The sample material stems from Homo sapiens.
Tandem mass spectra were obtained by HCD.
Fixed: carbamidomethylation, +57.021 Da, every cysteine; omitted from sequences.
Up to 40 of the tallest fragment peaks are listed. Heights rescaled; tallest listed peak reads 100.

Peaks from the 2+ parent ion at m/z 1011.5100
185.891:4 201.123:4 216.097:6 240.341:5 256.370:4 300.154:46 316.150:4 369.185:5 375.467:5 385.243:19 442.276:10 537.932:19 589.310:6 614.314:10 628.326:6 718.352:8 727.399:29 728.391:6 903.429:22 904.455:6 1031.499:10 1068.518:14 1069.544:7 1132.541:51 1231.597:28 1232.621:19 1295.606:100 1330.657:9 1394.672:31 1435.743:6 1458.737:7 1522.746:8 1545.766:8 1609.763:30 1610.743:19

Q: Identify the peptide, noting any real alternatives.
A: IADISQVYTQNAEM(+15.99)RPLG
Estimated confidence: 99%

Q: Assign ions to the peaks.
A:
internal IS 201.12
internal SQ 216.10
b3 300.15
internal DIS 316.15
y4 442.28
y5 589.31
b6 628.33
y6 718.35
b7 727.40
y8 903.43
y9 1031.50
y10 1132.54
y11-CH4SO 1231.60
y11 1295.61
y12 1394.67
y13-CH4SO 1458.74
y13 1522.75
y14-CH4SO 1545.77
y14 1609.76

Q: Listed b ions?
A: b3, b6 and b7.